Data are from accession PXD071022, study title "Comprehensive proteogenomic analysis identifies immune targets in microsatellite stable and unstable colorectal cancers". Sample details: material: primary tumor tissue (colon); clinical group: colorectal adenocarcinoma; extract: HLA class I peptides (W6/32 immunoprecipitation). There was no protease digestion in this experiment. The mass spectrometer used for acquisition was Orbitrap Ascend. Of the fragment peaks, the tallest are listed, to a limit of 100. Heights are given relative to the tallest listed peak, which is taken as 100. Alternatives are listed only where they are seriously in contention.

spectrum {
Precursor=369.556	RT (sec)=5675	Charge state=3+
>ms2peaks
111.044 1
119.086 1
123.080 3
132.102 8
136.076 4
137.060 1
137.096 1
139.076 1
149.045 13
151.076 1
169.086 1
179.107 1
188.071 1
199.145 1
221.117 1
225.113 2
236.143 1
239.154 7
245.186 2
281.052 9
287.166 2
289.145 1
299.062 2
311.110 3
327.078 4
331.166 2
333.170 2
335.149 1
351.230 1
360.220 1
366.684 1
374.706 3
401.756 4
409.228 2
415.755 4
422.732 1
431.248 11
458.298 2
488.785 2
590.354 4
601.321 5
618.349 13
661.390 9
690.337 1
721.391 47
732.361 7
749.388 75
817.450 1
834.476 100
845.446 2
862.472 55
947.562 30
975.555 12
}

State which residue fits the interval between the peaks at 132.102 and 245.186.
The match is leucine or isoleucine (L/I): gap 113.084, residue mass 113.084.

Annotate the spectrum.
  132.102 y1+
  245.186 y2+
  236.143 b4++
  618.349 b5+
  749.388 b6+
  862.472 b7+
  975.555 b8+
  601.321 b5-NH3+
  732.361 b6-NH3+
  366.684 b6-NH3++
  845.446 b7-NH3+
  422.732 b7-H2O++
  590.354 a5+
  721.391 a6+
  834.476 a7+
  947.562 a8+

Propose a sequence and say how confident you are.
RARSFMILI 99%

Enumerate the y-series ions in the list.
y1 and y2.

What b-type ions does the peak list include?
b4, b5, b6, b7 and b8.

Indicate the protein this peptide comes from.
GTPase IMAP family member 4 (GIMAP4, Q9NUV9), residues 144 to 152.